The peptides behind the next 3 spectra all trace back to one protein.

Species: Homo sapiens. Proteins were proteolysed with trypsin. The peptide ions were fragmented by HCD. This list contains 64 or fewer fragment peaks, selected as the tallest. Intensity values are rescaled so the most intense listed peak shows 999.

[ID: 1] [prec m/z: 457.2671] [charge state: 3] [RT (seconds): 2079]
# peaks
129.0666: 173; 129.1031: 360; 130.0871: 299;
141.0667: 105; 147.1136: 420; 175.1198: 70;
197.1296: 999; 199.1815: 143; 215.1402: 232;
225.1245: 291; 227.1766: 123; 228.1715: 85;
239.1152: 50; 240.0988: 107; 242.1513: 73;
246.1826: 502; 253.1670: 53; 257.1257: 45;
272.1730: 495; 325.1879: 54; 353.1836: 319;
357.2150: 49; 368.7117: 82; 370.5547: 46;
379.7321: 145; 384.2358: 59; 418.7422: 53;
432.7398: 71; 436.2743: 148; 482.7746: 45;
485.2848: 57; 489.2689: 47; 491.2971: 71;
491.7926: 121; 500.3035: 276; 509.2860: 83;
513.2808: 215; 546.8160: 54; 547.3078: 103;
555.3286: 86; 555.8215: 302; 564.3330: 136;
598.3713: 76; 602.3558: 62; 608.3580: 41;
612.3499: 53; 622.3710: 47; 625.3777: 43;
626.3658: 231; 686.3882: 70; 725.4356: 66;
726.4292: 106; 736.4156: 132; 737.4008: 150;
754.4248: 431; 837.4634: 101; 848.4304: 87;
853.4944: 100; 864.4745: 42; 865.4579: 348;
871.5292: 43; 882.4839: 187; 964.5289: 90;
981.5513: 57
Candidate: ELQQIRINEVK
How sure: 99%
Peak assignments:
129.1031 → y(1)-H2O
130.0871 → y(1)-NH3
147.1136 → y(1)
215.1402 → a(2)
225.1245 → b(2)-H2O
228.1715 → y(2)-H2O
246.1826 → y(2)
353.1836 → b(3)-H2O
357.2150 → y(3)-H2O
379.7321 → y(6) 2+
384.2358 → internal RIN
436.2743 → y(7) 2+
489.2689 → y(4)
491.2971 → y(8)-H2O 2+
491.7926 → y(8)-NH3 2+
500.3035 → y(8) 2+
513.2808 → internal RINE
555.3286 → y(9)-H2O 2+
555.8215 → y(9)-NH3 2+
564.3330 → y(9) 2+
602.3558 → y(5)
612.3499 → b(10) 2+

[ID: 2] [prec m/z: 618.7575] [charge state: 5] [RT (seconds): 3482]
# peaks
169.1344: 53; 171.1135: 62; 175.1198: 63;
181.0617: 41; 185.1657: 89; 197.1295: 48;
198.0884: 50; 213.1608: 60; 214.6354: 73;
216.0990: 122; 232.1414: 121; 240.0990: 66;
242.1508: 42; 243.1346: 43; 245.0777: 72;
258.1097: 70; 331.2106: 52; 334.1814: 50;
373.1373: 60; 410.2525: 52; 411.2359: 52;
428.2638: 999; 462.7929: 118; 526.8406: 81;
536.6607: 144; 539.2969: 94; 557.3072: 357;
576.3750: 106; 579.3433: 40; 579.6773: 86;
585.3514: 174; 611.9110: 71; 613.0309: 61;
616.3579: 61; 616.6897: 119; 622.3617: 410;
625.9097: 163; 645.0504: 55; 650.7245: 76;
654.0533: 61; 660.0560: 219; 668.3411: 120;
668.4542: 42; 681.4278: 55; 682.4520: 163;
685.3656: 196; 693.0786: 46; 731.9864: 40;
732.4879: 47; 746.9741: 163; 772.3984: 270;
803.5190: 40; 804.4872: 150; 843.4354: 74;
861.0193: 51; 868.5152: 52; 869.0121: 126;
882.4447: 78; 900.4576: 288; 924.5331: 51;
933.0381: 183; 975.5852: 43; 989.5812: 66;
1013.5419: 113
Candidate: ARAGSVRLIKVVIEDEQLVLGASQEPVGR
How sure: 99%
Peak assignments:
169.1344 → internal PV-CO
171.1135 → internal LG
175.1198 → y(1)
185.1657 → internal VI-CO
197.1295 → internal PV
198.0884 → internal SQ-H2O
213.1608 → internal VI
214.6354 → y(4) 2+
216.0990 → internal SQ
232.1414 → y(2)
240.0990 → internal EQ-H2O
242.1508 → internal QL
243.1346 → internal IE
245.0777 → internal ED
258.1097 → internal EQ
331.2106 → y(3)
334.1814 → y(6)-H2O 2+
373.1373 → internal DEQ
410.2525 → y(4)-H2O
411.2359 → y(4)-NH3
428.2638 → y(4)
462.7929 → b(9) 2+
526.8406 → b(10) 2+
536.6607 → b(15) 3+
539.2969 → y(5)-H2O
557.3072 → y(5)
576.3750 → b(11) 2+
579.6773 → b(16) 3+
622.3617 → b(17) 3+
625.9097 → b(12) 2+
660.0560 → b(18) 3+
668.3411 → y(6)-NH3
682.4520 → b(13) 2+
685.3656 → y(6)
693.0786 → b(19) 3+
746.9741 → b(14) 2+
772.3984 → y(7)
804.4872 → b(15) 2+
843.4354 → y(8)
869.0121 → b(16) 2+
882.4447 → y(9)-H2O
900.4576 → y(9)
924.5331 → b(17)-NH3 2+
933.0381 → b(17) 2+
989.5812 → b(18) 2+
1013.5419 → y(10)

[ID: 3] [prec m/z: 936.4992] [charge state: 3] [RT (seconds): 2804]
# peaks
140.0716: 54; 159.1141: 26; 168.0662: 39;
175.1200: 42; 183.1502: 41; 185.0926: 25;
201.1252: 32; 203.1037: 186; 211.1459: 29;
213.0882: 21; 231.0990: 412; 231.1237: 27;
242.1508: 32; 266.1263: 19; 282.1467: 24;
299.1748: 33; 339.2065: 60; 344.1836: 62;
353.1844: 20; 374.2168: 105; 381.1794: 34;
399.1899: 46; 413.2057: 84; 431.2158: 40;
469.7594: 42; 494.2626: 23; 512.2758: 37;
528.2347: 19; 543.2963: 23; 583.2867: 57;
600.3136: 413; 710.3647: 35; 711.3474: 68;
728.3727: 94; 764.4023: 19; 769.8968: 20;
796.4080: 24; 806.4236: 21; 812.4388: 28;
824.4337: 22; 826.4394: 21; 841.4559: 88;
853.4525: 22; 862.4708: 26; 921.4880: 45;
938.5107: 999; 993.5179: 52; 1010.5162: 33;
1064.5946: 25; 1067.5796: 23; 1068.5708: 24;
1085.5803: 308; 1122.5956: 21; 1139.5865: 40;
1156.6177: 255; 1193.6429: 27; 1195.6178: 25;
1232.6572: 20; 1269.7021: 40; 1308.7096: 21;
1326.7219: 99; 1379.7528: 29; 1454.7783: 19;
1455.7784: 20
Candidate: TEISVESKHQTLQGLAFPLQPEAQR
How sure: 99%
Peak assignments:
175.1200 → y(1)
183.1502 → internal PL-CO
201.1252 → internal IS
203.1037 → a(2)
211.1459 → internal PL
213.0882 → b(2)-H2O
231.0990 → b(2)
242.1508 → internal LQ
266.1263 → internal HQ
299.1748 → internal LQG
339.2065 → internal PLQ
344.1836 → b(3)
374.2168 → y(3)
413.2057 → b(4)-H2O
431.2158 → b(4)
469.7594 → y(8) 2+
512.2758 → b(5)-H2O
543.2963 → y(9) 2+
583.2867 → y(5)-NH3
600.3136 → y(5)
710.3647 → y(6)-H2O
711.3474 → y(6)-NH3
728.3727 → y(6)
769.8968 → b(14) 2+
824.4337 → y(7)-NH3
826.4394 → b(15) 2+
841.4559 → y(7)
853.4525 → b(16)-NH3 2+
921.4880 → y(8)-NH3
938.5107 → y(8)
1085.5803 → y(9)
1156.6177 → y(10)
1232.6572 → y(22) 2+
1269.7021 → y(11)
1308.7096 → y(12)-H2O
1326.7219 → y(12)
1454.7783 → y(13)
1455.7784 → y(13) iso1

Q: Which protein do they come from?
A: Twinfilin-2 (TWF2, Q6IBS0).

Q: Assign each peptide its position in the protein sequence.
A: ARAGSVRLIKVVIEDEQLVLGASQEPVGR (20-48), ELQQIRINEVK (153-163), TEISVESKHQTLQGLAFPLQPEAQR (164-188).

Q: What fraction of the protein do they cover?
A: 65 of its 349 residues (19%).